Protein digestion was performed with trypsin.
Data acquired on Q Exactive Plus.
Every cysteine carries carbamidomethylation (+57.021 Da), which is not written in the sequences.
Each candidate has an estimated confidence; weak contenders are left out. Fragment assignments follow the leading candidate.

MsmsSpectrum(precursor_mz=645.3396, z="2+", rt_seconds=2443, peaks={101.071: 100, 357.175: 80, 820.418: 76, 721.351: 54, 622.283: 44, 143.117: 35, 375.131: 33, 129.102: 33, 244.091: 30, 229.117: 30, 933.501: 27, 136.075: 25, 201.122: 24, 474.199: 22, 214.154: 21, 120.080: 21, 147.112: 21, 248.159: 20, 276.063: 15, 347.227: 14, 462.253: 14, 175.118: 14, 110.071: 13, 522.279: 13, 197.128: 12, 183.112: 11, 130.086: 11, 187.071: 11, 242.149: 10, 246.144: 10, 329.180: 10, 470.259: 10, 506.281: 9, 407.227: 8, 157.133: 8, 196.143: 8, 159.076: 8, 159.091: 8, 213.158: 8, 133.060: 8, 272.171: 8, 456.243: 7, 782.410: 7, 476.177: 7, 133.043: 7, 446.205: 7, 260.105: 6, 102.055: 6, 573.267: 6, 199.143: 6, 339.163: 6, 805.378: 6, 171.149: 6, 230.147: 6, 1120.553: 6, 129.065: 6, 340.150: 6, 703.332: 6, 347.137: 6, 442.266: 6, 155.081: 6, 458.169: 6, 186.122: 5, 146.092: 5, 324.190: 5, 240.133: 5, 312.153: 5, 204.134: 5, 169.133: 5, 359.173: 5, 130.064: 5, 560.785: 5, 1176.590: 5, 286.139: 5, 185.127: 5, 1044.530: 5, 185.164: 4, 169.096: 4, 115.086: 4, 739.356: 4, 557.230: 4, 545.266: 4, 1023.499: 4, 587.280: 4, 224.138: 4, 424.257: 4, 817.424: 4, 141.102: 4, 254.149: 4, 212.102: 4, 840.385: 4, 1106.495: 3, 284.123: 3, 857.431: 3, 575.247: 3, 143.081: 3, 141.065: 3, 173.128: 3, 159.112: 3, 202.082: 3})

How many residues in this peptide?
11 amino acid residues.

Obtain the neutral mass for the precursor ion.
Using (m/z − 1.00728) × 2, the mass is 1288.665 Da.

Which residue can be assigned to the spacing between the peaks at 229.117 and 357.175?
The interval measures 128.058 and matches glutamine (Q), residue mass 128.059.

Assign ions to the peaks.
y1+ 147.112; y2+ 248.159; y3+ 347.227; y4+ 462.253; y5+ 622.283; y6+ 721.351; y7+ 820.418; y8+ 933.501; y10+ 1176.590; b2+ 229.117; b3+ 357.175; b4+ 470.259; y1-H2O+ 129.102; y1-NH3+ 130.086; y2-H2O+ 230.147; y9-NH3+ 1044.530; y9-H2O++ 522.279; b3-H2O+ 339.163; b3-NH3+ 340.150; a2+ 201.122; a3+ 329.180; a4+ 442.266; int(VVC) 359.173; int(VCD) 375.131; int(DQIV) 456.243; int(VVCD) 474.199; int(CDVT) 476.177; immonium Q 101.071; immonium C(cam) 133.043

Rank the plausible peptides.
LDQIVVCDVTK
Confidence: very strong, 99%

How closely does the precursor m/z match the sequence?
The m/z should be 645.3421 in theory, so the error is -3.9 ppm.

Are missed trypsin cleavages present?
The peptide contains none.

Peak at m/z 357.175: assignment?
The peak at m/z 357.175 comes from b3+, that is, the first 3 residues (LDQ), charge 1+.

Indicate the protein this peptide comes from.
NAD(P)-binding domain-containing protein (PHATR_18769, B5Y5M0), residues 91 to 101.